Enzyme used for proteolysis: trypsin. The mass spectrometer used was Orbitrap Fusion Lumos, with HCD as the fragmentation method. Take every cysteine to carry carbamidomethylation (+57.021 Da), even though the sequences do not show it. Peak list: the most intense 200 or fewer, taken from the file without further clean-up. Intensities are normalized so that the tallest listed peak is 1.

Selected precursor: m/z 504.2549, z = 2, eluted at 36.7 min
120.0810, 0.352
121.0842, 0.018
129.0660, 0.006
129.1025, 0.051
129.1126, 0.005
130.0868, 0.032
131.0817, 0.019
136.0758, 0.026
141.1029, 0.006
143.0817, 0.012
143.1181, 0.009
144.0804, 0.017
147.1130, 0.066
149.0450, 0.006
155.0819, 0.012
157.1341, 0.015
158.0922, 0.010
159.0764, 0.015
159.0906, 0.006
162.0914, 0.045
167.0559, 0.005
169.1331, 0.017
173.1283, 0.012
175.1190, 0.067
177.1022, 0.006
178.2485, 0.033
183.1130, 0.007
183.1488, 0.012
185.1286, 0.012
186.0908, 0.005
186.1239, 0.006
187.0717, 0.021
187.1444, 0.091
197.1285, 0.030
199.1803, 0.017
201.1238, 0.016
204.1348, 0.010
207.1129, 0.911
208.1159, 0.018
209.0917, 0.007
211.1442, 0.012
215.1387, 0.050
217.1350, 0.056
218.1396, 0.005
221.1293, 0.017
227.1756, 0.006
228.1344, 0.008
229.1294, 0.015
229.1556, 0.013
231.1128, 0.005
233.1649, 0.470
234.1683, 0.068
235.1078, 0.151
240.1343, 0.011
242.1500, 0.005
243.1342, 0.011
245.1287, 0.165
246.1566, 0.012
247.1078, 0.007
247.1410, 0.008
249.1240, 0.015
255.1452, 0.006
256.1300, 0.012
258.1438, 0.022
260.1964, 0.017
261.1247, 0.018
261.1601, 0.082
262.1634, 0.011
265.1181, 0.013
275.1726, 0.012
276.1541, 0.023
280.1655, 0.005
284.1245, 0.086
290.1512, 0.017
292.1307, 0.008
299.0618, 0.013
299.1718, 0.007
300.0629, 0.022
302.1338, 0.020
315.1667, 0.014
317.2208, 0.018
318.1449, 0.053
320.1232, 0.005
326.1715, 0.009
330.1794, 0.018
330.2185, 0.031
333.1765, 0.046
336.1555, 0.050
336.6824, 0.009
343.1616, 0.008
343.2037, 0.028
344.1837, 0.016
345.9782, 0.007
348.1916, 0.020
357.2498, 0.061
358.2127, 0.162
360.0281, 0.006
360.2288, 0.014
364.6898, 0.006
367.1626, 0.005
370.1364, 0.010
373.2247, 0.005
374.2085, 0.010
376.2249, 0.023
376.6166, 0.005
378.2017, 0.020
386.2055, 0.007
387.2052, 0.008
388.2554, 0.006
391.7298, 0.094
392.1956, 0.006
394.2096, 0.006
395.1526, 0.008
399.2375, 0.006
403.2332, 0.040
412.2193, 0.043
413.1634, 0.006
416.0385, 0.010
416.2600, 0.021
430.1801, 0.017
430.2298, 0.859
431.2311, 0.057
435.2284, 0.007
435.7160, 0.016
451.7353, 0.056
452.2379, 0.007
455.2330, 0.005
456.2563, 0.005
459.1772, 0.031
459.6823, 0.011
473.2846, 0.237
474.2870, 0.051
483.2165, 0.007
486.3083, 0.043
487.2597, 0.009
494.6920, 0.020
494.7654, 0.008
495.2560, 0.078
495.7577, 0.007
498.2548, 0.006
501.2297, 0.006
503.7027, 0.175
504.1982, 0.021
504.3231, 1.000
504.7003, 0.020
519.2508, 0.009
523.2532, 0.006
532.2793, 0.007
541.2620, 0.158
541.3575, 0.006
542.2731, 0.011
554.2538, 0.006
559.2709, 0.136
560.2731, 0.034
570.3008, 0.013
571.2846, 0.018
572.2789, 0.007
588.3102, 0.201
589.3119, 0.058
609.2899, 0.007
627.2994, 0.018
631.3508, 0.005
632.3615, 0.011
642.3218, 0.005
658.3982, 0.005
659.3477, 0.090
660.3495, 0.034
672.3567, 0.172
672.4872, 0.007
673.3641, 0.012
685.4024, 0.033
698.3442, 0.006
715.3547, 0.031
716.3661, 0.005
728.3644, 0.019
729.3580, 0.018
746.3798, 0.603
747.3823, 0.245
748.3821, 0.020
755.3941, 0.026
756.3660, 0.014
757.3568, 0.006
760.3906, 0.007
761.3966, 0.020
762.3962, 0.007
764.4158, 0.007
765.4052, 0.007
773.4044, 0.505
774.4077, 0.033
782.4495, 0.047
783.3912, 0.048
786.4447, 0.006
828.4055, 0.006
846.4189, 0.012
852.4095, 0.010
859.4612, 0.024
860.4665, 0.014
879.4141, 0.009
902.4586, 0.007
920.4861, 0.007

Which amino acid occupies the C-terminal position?
It is lysine (K).

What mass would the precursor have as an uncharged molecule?
In daltons, 1006.495, from (m/z − 1.00728) × 2.

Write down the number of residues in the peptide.
It has 9 residues.

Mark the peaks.
| m/z | ion |
|---|---|
| 147.1130 | y1 |
| 276.1541 | y2 |
| 333.1765 | y3 |
| 430.2298 | y4 |
| 559.2709 | y5 |
| 672.3567 | y6 |
| 336.6824 | y6^2 |
| 773.4044 | y7 |
| 387.2052 | y7^2 |
| 235.1078 | b2 |
| 336.1555 | b3 |
| 129.1025 | y1-H2O |
| 130.0868 | y1-NH3 |
| 258.1438 | y2-H2O |
| 315.1667 | y3-H2O |
| 412.2193 | y4-H2O |
| 541.2620 | y5-H2O |
| 755.3941 | y7-H2O |
| 378.2017 | y7-H2O^2 |
| 902.4586 | y8-H2O |
| 451.7353 | y8-H2O^2 |
| 318.1449 | b3-H2O |
| 207.1129 | a2 |
| 495.2560 | parent-H2O^2 |
| 155.0819 | int(PG) |
| 159.0764 | int(GE-CO) |
| 187.0717 | int(GE) |
| 187.1444 | int(TL-CO) |
| 197.1285 | int(TL-H2O) |
| 215.1387 | int(TL) |
| 221.1293 | int(FT-CO) |
| 231.1128 | int(FT-H2O) |
| 243.1342 | int(LE) |
| 249.1240 | int(FT) |
| 284.1245 | int(EPG) |
| 326.1715 | int(TLE-H2O) |
| 344.1837 | int(TLE) |
| 120.0810 | imm F |
| 121.0842 | imm F isotope |
| 208.1159 | a2 isotope |
| 431.2311 | y4 isotope |
| 452.2379 | y8-H2O^2 isotope |
| 495.7577 | parent-H2O^2 isotope |
| 560.2731 | y5 isotope |
| 673.3641 | y6 isotope |
| 774.4077 | y7 isotope |

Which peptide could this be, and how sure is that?
#1 SFTLEPGEK [0.99]
Likely also present: FISADGGIAR (2+), giving y1 175.1190, y2 246.1566, b2 261.1601, b3 348.1916, y4 416.2600, y5 473.2846, y6 588.3102, y7 659.3477, y8 746.3798, y9 859.4612